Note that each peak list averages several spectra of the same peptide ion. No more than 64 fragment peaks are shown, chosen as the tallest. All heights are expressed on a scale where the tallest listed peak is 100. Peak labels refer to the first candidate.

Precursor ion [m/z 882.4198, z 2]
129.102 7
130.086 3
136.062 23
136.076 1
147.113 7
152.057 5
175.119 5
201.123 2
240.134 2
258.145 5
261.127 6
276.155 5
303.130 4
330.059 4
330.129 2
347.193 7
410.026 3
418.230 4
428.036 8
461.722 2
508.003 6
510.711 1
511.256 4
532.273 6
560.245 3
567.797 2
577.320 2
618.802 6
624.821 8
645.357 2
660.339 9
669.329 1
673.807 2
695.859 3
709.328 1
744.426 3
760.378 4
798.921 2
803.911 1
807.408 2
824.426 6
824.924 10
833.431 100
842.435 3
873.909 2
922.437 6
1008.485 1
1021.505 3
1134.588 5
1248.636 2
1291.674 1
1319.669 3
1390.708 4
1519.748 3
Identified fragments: y1 147.113; y2 276.155; y3 347.193; y4 418.230; y5 532.273; y6 645.357; y7 744.426; y14++ 798.921; b8++ 510.711; b9++ 560.245; b11++ 673.807; b12++ 709.328; y1-H2O 129.102; y1-NH3 130.086; y2-H2O 258.145; b5-H3PO4 577.320; b7-H3PO4 807.408; b8-H3PO4 922.437; b8-H3PO4++ 461.722; b9-H3PO4 1021.505; b9-H3PO4++ 511.256; b10-H3PO4 1134.588; b10-H3PO4++ 567.797; b11-H3PO4 1248.636; b11-H3PO4++ 624.821; b12-H3PO4 1319.669; b12-H3PO4++ 660.339; b13-H3PO4 1390.708; b13-H3PO4++ 695.859; b14-H3PO4 1519.748; b14-H3PO4++ 760.378; parent-H3PO4++ 833.431; parent-NH3++ 873.909
Suggested sequence: S[+79.9663]RTHLTEDVINAAEK, low, 60%; else SRT[+79.9663]HLTEDVINAAEK, very low, 20%; else SRTHLT[+79.9663]EDVINAAEK, very low, 20%
The doubt is over which residue is modified.
Source protein: D-3-phosphoglycerate dehydrogenase (serA, P0A9T0)
Location: 61-75
Taxon: Escherichia coli

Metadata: Sample from Escherichia coli. The method of fragmentation was HCD.